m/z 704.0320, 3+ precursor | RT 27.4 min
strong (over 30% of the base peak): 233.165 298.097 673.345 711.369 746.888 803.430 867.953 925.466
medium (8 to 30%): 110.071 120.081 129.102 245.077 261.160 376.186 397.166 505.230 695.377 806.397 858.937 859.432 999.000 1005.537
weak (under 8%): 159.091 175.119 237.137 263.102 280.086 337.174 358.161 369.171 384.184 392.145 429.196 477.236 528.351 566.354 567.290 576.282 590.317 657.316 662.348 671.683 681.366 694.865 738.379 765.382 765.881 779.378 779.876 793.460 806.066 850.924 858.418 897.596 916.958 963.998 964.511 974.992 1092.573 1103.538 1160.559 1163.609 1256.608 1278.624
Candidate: LFDEIAPLC(+71.04)AERKGGYTR
Reliability: 0.35
Lower-ranked matches: something unlisted, 0.65
Measured neutral mass: 2109.074 Da
Labelled peaks:
120.081  Imm-F
175.119  y1
233.165  a2
245.077  internal DE
261.160  b2
263.102  internal FD
358.161  internal DEI
376.186  b3
392.145  internal FDE
429.196  internal DEIA
477.236  a4
505.230  b4
681.366  y6
711.369  y12(2+)
738.379  y13-17(2+)
746.888  y13(2+)
803.430  y14(2+)
859.432  y15-17(2+)
867.953  y15(2+)
916.958  y16-17(2+)
925.466  y16(2+)
999.000  y17(2+)

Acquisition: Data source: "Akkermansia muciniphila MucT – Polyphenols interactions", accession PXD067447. Source organism: Akkermansia muciniphila ATCC BAA-835. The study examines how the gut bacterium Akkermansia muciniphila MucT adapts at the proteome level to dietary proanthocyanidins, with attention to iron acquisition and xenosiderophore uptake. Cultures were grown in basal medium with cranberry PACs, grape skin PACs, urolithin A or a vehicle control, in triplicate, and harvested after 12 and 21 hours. Digestion of the proteins employed trypsin. Spectra from Orbitrap Exploris 480, fragmentation method HCD.